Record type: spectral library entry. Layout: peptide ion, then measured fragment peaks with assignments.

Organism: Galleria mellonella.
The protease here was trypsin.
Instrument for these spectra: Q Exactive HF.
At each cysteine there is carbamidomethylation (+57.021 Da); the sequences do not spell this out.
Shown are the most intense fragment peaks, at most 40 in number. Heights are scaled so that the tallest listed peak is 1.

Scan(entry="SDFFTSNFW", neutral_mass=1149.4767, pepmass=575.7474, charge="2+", mass=[202.083, 202.318, 203.068, 205.098, 213.747, 234.124, 235.108, 237.864, 247.147, 249.124, 267.149, 279.122, 295.146, 304.129, 332.124, 350.136, 352.168, 355.070, 361.162, 450.199], RelativeIntensity=[0.608, 0.171, 0.498, 1.000, 0.140, 0.272, 0.214, 0.158, 0.259, 0.264, 0.323, 0.187, 0.272, 0.267, 0.217, 0.798, 0.388, 0.279, 0.227, 0.351], annotation=["internal SN", "", "b2", "y1", "", "", "", "", "", "internal FT", "internal FF-CO", "", "internal FF", "", "b3-H2O", "b3", "y2", "", "", "internal FTSN"])
Chance of being right: 95%

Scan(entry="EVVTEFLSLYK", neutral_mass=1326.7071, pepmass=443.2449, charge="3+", mass=[201.124, 203.103, 213.087, 221.084, 229.119, 231.097, 233.166, 239.095, 241.077, 241.104, 249.159, 255.121, 255.650, 259.086, 277.094, 282.182, 292.167, 296.197, 310.177, 311.147, 312.156, 328.187, 330.168, 358.162, 376.187, 378.166, 393.215, 411.225, 423.261, 429.235, 441.201, 459.216, 510.294, 522.257, 540.269, 540.344, 558.280, 606.279, 623.377, 770.444], RelativeIntensity=[0.481, 0.090, 0.128, 0.059, 0.233, 0.212, 0.055, 0.174, 0.050, 0.048, 0.053, 0.048, 0.044, 0.257, 0.153, 0.110, 0.131, 0.146, 0.882, 0.052, 0.100, 0.086, 0.055, 0.044, 0.045, 0.081, 0.292, 0.237, 0.177, 0.089, 0.103, 0.049, 1.000, 0.115, 0.174, 0.041, 0.076, 0.049, 0.238, 0.156], annotation=["a2", "internal TE-CO", "internal TE-H2O", "", "b2", "internal TE", "", "", "", "", "", "", "y4(2+)", "", "", "", "y2-H2O", "", "y2", "", "internal VTE-H2O", "b3", "internal VTE", "", "", "internal TEF", "", "b4-H2O", "y3", "b4", "", "", "y4", "", "b5-H2O", "", "b5", "", "y5", "y6"])
Chance of being right: 99%

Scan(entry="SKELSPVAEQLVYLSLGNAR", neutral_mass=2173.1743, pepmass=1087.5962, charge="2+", mass=[216.135, 240.135, 268.134, 315.167, 327.168, 345.178, 378.166, 399.225, 414.196, 417.222, 432.210, 458.262, 468.245, 486.258, 527.284, 530.307, 545.295, 617.338, 638.356, 730.423, 741.417, 812.457, 893.485, 913.411, 992.555, 1078.607, 1079.090, 1105.641, 1233.702, 1281.716, 1362.743, 1433.781, 1532.855, 1621.698, 1629.904, 1716.938, 1780.894, 1830.023, 1959.080, 1960.068], RelativeIntensity=[0.126, 0.045, 0.056, 0.075, 0.106, 0.187, 0.082, 0.090, 0.059, 0.086, 0.071, 0.144, 0.046, 0.087, 0.088, 0.059, 0.193, 0.215, 0.046, 0.136, 0.061, 0.053, 0.354, 0.046, 0.198, 0.045, 0.078, 0.156, 0.195, 0.056, 0.219, 0.295, 0.078, 0.050, 1.000, 0.367, 0.047, 0.103, 0.052, 0.072], annotation=["b2", "", "", "", "b3-H2O", "b3", "", "", "", "y4", "", "b4", "", "", "b5-H2O", "y5", "b5", "y6", "internal PVAEQL", "y7", "b7", "b8", "y8", "", "y9", "", "precursor-NH3(2+)", "y10", "y11", "b12", "y12", "y13", "y14", "", "y15", "y16", "", "y17", "y18", "y18 iso1"])
Chance of being right: 99%

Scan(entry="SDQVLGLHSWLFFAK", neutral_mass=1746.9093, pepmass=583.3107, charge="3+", mass=[200.140, 201.124, 203.067, 215.140, 218.150, 220.093, 225.099, 227.104, 243.135, 244.093, 284.198, 308.173, 331.126, 343.161, 365.220, 367.163, 509.275, 509.772, 512.288, 518.276, 603.328, 603.831, 625.371, 640.354, 659.870, 687.408, 694.372, 709.403, 709.906, 764.924, 765.421, 807.458, 811.458, 824.461, 898.485, 954.517, 1017.557, 1035.550, 1129.620, 1205.646], RelativeIntensity=[0.331, 0.272, 0.586, 0.214, 1.000, 0.165, 0.176, 0.170, 0.239, 0.283, 0.350, 0.182, 0.491, 0.198, 0.470, 0.217, 0.157, 0.195, 0.336, 0.605, 0.327, 0.381, 0.253, 0.166, 0.403, 0.301, 0.196, 0.171, 0.183, 0.187, 0.221, 0.191, 0.264, 0.319, 0.679, 0.180, 0.193, 0.404, 0.167, 0.172], annotation=["y2-H2O", "y2-NH3", "b2", "", "y2", "", "internal HS", "", "", "internal DQ", "internal LGL", "internal GLH", "b3", "internal DQV", "y3", "", "y8-H2O(2+)", "y8-H2O(2+) iso1", "y4", "y8(2+)", "y10(2+)", "y10(2+) iso1", "y5", "", "y11(2+)", "", "", "y12(2+)", "y12(2+) iso1", "y13-NH3(2+)", "y13-NH3(2+) iso1", "", "y6", "", "y7", "", "", "y8", "", "y10"])
Chance of being right: 99%

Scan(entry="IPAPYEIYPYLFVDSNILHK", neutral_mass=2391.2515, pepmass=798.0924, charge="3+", mass=[211.145, 219.149, 233.129, 233.164, 251.151, 261.124, 266.162, 284.172, 374.208, 390.167, 397.256, 430.192, 474.248, 503.251, 522.776, 558.256, 638.320, 666.316, 671.341, 680.337, 711.416, 756.433, 779.404, 784.425, 789.404, 808.429, 826.442, 834.404, 919.492, 925.511, 927.498, 947.489, 1072.581, 1094.522, 1179.609, 1185.665, 1207.606, 1320.693, 1348.735, 1445.782], RelativeIntensity=[0.094, 0.147, 0.381, 0.094, 0.126, 0.335, 0.184, 0.423, 0.151, 0.331, 0.231, 0.078, 0.104, 0.233, 0.104, 0.182, 0.091, 0.186, 0.443, 0.087, 0.332, 0.085, 0.131, 0.590, 0.081, 0.079, 0.782, 0.346, 0.107, 0.581, 0.115, 1.000, 0.727, 0.072, 0.071, 0.283, 0.529, 0.163, 0.095, 0.214], annotation=["b2", "", "internal PY-CO", "", "internal LH", "internal PY", "y2-H2O", "y2", "internal IYP", "internal PYE", "y3", "internal DSNI", "", "internal PYEI", "", "internal PAPYE", "", "internal PYEIY", "b6", "", "y6", "a7", "", "b7", "", "y7-H2O", "y7", "", "a8", "y8", "", "b8", "y9", "", "a10", "y10", "b10", "b11", "y11", "y12"])
Chance of being right: 98%

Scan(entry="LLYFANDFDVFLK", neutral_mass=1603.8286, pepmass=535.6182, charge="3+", mass=[215.103, 221.085, 223.083, 225.043, 226.044, 227.041, 227.175, 233.166, 235.108, 239.095, 241.092, 246.098, 247.145, 260.198, 263.103, 281.055, 283.144, 299.062, 301.061, 311.141, 317.150, 323.147, 335.185, 362.172, 371.120, 378.127, 382.180, 390.240, 407.265, 415.040, 424.228, 431.157, 506.334, 621.366, 743.584, 768.426, 823.467, 883.467, 1068.538, 1215.625], RelativeIntensity=[0.309, 0.306, 0.182, 0.530, 0.189, 0.314, 0.623, 0.225, 0.193, 1.000, 0.486, 0.328, 0.172, 0.342, 0.121, 0.153, 0.647, 0.984, 0.384, 0.312, 0.110, 0.150, 0.113, 0.419, 0.111, 0.112, 0.203, 0.335, 0.467, 0.274, 0.129, 0.123, 0.402, 0.947, 0.112, 0.265, 0.224, 0.208, 0.159, 0.151], annotation=["", "", "", "", "", "", "b2", "", "", "", "", "", "", "y2", "", "", "", "", "", "", "", "", "", "internal FDV", "", "", "internal YFA", "b3", "y3", "", "", "", "y4", "y5", "", "y6", "", "y7", "y9", "y10"])
Chance of being right: 99%